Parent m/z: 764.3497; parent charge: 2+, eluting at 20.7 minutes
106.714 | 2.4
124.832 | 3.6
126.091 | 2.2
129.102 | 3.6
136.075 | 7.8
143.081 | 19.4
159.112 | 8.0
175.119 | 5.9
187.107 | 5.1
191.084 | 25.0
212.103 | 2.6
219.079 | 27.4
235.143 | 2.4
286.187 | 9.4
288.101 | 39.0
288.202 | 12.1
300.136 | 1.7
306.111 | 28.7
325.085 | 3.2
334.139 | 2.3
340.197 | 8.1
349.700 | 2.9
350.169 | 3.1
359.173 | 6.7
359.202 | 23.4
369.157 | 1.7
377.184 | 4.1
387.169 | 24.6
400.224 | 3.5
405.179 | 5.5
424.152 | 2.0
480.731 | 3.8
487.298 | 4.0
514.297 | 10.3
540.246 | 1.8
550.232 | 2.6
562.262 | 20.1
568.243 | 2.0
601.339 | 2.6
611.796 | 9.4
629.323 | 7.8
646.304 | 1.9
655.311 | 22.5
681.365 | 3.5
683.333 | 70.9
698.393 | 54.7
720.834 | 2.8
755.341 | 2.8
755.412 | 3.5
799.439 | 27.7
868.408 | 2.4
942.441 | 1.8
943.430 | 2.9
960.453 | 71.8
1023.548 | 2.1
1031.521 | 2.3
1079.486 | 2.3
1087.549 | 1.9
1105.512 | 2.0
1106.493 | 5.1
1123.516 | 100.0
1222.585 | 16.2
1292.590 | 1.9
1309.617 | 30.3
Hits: not identified

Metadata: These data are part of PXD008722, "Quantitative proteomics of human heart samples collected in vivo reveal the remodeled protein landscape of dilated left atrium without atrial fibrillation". Species of origin: Homo sapiens. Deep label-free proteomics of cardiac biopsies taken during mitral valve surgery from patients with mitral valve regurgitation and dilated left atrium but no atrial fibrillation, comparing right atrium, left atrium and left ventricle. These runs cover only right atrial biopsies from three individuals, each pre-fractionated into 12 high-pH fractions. Experimental condition: material: right atrium biopsy; clinical group: mitral valve regurgitation; fraction: 12. Enzyme: trypsin. Instrument: Q Exactive, HCD.